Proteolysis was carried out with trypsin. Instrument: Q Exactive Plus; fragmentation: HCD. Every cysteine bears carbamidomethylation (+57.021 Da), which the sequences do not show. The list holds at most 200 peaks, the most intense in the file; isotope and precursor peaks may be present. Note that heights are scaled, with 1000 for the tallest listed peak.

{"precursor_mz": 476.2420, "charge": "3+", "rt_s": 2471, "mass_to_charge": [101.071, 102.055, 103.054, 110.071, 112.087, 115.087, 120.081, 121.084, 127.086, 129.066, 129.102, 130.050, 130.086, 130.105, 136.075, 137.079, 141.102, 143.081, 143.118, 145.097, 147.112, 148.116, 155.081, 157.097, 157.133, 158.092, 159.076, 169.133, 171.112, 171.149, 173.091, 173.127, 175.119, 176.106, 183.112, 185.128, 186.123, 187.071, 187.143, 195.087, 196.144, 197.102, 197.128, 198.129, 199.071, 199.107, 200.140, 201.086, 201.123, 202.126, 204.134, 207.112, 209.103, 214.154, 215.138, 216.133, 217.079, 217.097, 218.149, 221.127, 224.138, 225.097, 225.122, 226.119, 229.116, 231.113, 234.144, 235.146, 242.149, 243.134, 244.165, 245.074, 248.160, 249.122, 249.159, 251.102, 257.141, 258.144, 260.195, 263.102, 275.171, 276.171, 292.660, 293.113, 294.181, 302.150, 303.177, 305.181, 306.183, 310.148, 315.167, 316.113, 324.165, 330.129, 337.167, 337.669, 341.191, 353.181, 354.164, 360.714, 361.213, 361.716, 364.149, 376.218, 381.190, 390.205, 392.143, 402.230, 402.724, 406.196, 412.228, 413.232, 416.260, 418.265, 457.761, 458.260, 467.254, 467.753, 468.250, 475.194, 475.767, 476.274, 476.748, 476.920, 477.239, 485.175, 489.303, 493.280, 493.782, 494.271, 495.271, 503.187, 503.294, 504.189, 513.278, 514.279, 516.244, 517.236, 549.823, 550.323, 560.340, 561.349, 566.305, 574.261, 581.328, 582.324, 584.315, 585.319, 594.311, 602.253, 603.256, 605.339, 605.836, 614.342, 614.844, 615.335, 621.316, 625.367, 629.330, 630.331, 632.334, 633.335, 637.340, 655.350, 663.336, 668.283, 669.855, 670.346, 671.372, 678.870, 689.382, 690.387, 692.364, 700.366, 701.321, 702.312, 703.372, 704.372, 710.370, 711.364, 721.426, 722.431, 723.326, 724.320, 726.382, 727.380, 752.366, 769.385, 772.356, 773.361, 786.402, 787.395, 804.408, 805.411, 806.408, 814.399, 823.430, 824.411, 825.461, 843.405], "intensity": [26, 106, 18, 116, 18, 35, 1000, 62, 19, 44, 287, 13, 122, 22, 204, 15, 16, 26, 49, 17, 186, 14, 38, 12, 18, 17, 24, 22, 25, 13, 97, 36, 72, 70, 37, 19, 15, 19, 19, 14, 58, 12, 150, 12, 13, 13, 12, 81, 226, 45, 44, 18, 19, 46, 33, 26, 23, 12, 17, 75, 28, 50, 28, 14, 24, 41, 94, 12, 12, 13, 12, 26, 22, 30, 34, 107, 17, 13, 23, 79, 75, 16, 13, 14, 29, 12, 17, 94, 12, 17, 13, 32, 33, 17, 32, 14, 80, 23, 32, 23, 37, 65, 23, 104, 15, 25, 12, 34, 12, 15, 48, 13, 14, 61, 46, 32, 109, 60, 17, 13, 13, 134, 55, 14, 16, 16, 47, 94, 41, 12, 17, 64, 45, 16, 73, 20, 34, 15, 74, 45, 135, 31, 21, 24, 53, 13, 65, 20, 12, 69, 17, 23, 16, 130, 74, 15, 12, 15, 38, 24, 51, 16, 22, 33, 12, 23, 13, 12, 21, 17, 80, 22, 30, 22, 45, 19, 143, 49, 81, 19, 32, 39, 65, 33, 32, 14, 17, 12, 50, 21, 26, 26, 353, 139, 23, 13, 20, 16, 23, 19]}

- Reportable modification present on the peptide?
  No, none.

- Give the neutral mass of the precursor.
  Computed: 1425.704 Da. Method: (m/z − 1.00728) × 3.

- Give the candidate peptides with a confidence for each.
  DYSHVVAAATAHGK (firm, 99%)

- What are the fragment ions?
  {"110.071": "Imm-H", "129.102": "y1-H2O", "130.086": "y1-NH3", "130.105": "y1-H2O M+1", "136.075": "Imm-Y", "137.079": "Imm-Y M+1", "147.112": "y1", "148.116": "y1 M+1", "186.123": "y2-H2O", "204.134": "y2", "251.102": "a2", "257.141": "y5++", "292.660": "y6++", "324.165": "y3-NH3", "341.191": "y3", "412.228": "y4", "413.232": "y4 M+1", "475.194": "a4", "485.175": "b4-H2O", "495.271": "y5-H2O", "503.187": "b4", "504.189": "b4 M+1", "513.278": "y5", "514.279": "y5 M+1", "566.305": "y6-H2O", "574.261": "a5", "584.315": "y6", "585.319": "y6 M+1", "602.253": "b5", "603.256": "b5 M+1", "637.340": "y7-H2O", "655.350": "y7", "701.321": "b6", "726.382": "y8", "727.380": "y8 M+1", "772.356": "b7", "773.361": "b7 M+1", "825.461": "y9", "843.405": "b8"}